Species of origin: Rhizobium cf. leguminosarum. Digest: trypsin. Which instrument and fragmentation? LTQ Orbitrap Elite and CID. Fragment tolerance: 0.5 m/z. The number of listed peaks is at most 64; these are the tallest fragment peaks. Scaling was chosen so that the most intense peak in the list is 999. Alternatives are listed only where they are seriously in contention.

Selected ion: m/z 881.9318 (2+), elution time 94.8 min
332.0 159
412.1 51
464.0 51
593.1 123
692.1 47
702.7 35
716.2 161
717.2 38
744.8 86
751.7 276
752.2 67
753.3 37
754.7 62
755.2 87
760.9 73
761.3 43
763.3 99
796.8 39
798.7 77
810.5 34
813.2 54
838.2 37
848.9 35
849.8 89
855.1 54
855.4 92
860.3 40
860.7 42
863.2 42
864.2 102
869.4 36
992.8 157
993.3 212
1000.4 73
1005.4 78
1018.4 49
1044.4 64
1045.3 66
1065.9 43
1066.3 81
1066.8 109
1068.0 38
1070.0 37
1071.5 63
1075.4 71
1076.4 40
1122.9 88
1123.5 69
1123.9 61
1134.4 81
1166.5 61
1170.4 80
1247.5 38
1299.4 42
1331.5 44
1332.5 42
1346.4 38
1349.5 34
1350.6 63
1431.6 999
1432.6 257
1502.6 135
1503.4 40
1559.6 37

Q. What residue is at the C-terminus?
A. Lysine [K].

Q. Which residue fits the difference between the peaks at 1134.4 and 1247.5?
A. A gap of 113.1 fits leucine or isoleucine (L/I), residue mass 113.1.

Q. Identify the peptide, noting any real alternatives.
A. M(+15.99)IAPSLEEIAVEMEGK
Match probability: 0.99

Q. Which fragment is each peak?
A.
1431.6  y13
751.7  y14^2+
1432.6  y13 M+1
716.2  y13^2+
332.0  b3
1502.6  y14
593.1  y5
763.3  y7
1134.4  y10
1170.4  b11
1005.4  y9
1000.4  b9
1071.5  b10
464.0  y4
692.1  y6
1299.4  b12
1503.4  y14 M+1
1247.5  y11
1559.6  b14
869.4  b8-H2O

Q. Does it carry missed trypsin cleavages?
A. It has none.

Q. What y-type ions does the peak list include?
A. y4, y5, y6, y7, y9, y10, y11, y13 and y14.